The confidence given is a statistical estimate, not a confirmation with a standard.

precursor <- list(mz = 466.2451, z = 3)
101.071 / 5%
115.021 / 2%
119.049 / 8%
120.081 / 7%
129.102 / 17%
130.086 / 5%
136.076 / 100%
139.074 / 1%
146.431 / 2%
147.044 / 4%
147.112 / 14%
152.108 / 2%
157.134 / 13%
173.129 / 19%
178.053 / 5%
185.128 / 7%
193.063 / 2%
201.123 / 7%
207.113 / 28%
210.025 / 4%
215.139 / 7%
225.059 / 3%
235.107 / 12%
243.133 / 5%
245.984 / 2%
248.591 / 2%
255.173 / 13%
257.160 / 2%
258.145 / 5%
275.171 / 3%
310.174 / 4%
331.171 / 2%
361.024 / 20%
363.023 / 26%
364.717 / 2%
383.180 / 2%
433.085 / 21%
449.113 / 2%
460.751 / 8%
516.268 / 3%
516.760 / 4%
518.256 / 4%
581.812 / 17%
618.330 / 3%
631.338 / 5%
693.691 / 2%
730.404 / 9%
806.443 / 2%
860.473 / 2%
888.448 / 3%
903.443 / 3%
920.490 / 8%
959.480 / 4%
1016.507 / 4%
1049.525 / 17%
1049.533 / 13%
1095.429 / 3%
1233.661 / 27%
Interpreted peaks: 147.112 = y1 +K; 275.171 = y2 +Q; 806.443 = y6; 920.490 = y7 +N; 460.751 = y7^2+; 1049.533 = y8 +E; 581.812 = y9^2+ +I; 1233.661 = y10 +A; 235.107 = b2 +YA; 129.102 = y1-18; 130.086 = y1-17; 257.160 = y2-18; 258.145 = y2-17; 516.268 = y8-18^2+; 516.760 = y8-17^2+; 207.113 = a2; 157.134 = internal AI-28; 185.128 = internal AI; 215.139 = internal IE-28; 243.133 = internal IE; 101.071 = Imm-Q; 120.081 = Imm-F; 136.076 = Imm-Y
ID: YAIENFRVEQK
Reliability: near certain
Molecular formula: C63H97N17O19; Monoisotopic mass: 1395.7147 Da; Precursor error: -0.9 ppm; Species: Flavobacterium johnsoniae; Residues the ladder does not order: F6-E9

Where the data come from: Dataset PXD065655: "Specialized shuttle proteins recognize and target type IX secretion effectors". The sample under study is from Flavobacterium johnsoniae. Sample details: strain: CJ1827 (streptomycin-resistant derivative of ATCC 17061); material: cell lysate; medium: Casitone Yeast Extract (CYE); extract: anti-GFP co-immunoprecipitation after DSSO cross-linking. Enzyme: trypsin. Instrument | Q Exactive Plus. These are deconvoluted peaks, so an ion of higher charge, the precursor included, can appear at its 1+ m/z.